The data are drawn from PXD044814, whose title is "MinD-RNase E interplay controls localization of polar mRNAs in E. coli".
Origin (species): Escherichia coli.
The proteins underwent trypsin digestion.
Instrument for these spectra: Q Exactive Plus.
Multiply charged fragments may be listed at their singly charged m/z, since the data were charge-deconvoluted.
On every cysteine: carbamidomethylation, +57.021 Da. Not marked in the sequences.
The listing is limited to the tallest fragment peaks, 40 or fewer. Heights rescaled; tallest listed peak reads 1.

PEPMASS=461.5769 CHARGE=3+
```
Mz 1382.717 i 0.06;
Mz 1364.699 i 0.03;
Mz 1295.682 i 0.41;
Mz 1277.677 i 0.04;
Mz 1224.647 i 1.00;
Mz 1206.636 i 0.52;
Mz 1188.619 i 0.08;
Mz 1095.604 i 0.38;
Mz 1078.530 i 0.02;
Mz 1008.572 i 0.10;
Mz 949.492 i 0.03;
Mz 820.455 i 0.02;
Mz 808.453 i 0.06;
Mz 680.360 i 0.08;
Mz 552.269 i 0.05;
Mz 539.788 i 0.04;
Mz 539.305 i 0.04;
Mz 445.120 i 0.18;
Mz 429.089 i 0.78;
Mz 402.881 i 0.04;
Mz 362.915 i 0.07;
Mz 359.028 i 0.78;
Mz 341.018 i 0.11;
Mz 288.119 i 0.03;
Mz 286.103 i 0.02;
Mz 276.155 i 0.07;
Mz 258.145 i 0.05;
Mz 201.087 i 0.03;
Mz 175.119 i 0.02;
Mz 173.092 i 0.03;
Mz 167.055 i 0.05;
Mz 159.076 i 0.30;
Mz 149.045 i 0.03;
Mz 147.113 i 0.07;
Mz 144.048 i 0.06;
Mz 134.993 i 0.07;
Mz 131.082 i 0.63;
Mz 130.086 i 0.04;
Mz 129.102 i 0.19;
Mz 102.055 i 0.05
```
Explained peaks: 147.113: y1 | 276.155: y2 | 552.269: y4 | 680.360: y5 | 808.453: y6 | 1008.572: y8 | 1095.604: y9 | 1224.647: y10 | 1295.682: y11 | 159.076: b2 | 288.119: b3 | 129.102: y1-H2O | 130.086: y1-NH3 | 258.145: y2-H2O | 539.305: y9-H2O++ | 539.788: y9-NH3++ | 1206.636: y10-H2O | 1277.677: y11-H2O | 131.082: a2 | 1382.717: parent | 173.092: internal-AE-CO | 201.087: internal-AE | 102.055: imm(E)
First choice: SAESSLKKFEEK
Confidence: 0.99
Competing matches: none found
Mods: none | Chemical formula: C60H99N15O22 | Precursor mass error: -0.0 ppm | Explained intensity: 64% | Cleavages seen: 9 of 11 | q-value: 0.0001 | Species: Escherichia coli | Order not shown by the fragments: S5-L6, F9-E10